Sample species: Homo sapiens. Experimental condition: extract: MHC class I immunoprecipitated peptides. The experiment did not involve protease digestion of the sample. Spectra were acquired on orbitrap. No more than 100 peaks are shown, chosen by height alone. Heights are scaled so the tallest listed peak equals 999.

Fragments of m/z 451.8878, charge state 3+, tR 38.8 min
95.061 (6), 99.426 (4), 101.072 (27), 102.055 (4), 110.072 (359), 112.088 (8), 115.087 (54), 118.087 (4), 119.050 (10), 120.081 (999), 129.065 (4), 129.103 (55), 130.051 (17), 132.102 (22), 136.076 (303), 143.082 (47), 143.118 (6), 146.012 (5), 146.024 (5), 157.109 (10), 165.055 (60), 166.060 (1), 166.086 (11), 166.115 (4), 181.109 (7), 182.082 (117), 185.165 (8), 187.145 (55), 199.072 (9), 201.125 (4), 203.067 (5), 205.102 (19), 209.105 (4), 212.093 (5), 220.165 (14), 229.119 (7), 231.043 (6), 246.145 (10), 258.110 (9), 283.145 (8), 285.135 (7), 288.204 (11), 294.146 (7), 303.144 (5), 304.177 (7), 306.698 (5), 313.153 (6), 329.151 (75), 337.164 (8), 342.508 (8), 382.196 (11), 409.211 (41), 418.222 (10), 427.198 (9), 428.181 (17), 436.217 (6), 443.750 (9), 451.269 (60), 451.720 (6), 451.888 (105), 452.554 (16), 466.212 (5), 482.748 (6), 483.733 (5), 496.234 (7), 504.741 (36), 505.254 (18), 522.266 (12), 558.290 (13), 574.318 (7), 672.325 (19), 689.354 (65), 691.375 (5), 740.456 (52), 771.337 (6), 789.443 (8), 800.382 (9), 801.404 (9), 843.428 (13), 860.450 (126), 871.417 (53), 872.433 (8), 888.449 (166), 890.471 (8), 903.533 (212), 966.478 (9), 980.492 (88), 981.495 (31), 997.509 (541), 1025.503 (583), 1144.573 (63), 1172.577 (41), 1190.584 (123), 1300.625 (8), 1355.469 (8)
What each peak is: 182.08 y1 +Y | 329.15 y2 +F | 466.21 y3 +H | 304.18 b2 +RF | 418.22 b3 +N | 574.32 b4 +R | 689.35 b5 +D | 409.21 b6 2+ +Q | 888.45 b7 +A | 1025.50 b8 +H | 1172.58 b9 +F | 672.33 b5-NH3 | 800.38 b6-NH3 | 871.42 b7-NH3 | 436.22 b7-NH3 2+ | 504.74 b8-NH3 2+ | 860.45 a7 | 997.51 a8 | 451.89 parent 3+ | 181.11 internal AH-CO | 209.11 internal AH | 285.14 internal HF | 337.16 internal QAH | 101.07 Q immonium | 110.07 H immonium | 112.09 R-NH3 immonium | 120.08 F immonium | 136.08 Y immonium
Top hit: RFNRDQAHFY [confident, 99%]
Modified residues: none
Mass error: +3.1 ppm
Matched intensity: 73%
From protein: Cdc42-interacting protein 4 (TRIP10, Q15642)